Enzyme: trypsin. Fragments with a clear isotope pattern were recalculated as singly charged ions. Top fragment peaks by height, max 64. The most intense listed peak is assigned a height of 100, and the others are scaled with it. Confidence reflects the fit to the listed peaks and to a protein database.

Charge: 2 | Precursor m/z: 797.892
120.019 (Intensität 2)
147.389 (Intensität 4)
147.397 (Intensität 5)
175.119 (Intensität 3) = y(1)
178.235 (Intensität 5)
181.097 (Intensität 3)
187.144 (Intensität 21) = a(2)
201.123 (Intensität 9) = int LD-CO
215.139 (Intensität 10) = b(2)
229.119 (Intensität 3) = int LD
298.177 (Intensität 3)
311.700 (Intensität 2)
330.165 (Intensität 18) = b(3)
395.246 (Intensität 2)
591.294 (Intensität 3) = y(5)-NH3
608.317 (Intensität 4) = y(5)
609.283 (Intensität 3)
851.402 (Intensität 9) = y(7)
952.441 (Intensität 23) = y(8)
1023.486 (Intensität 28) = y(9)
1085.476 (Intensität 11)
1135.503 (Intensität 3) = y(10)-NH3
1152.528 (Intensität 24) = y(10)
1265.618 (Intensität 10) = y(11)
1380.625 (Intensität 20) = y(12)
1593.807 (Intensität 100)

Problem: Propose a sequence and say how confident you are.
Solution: TLDIEATNETFANR (very high)

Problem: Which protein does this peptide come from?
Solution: Protein real-time isoform X1 (LOC113501823, A0A7E5WE08, Trichoplusia ni), residues 92 to 105.

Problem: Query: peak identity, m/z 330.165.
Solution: The peak at m/z 330.165 is the ion b(3), which here means the first 3 residues (TLD), charge 1+.

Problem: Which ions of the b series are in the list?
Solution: b2 and b3.